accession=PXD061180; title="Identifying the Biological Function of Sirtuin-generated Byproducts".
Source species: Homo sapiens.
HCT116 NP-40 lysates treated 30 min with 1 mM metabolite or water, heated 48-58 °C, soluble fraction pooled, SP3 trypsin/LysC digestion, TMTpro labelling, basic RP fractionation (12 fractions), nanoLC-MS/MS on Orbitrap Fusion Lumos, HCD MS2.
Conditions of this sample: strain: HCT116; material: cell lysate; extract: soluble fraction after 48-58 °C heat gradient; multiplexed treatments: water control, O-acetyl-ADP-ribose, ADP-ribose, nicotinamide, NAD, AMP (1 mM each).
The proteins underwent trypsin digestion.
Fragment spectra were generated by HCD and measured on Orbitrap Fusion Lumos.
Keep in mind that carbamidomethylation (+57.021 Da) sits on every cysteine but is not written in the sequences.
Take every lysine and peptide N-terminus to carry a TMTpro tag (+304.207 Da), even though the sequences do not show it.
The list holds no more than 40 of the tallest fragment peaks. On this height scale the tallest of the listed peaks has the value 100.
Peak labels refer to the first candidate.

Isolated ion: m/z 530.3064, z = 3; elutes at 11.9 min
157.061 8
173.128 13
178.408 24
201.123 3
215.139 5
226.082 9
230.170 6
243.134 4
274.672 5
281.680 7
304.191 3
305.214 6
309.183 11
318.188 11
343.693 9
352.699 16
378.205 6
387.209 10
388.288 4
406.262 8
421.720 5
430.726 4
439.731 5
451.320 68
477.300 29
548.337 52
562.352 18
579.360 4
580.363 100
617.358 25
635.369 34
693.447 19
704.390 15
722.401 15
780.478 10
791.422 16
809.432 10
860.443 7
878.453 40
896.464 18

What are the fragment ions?
580.363,y(2)
451.320,y(1)
548.337,b(3)
878.453,b(7)-H2O
635.369,b(4)
477.300,b(2)
617.358,b(4)-H2O
693.447,y(3)
562.352,y(2)-H2O
896.464,b(7)
791.422,b(6)-H2O
704.390,b(5)-H2O
722.401,b(5)
173.128,internal-SL-CO
780.478,y(4)
809.432,b(6)
406.262,b(1)
281.680,y(2)-H2O 2+
305.214,tag ion
215.139,internal-LE-CO
243.134,internal-LE
201.123,internal-SL

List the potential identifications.
TAASSSSLEK
Probability: 99%
Competing matches: -

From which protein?
Actin, cytoplasmic 2 (ACTG1, P63261), residues 229 to 238; it is shared, with other genes numbering 6.

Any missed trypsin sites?
No site was missed.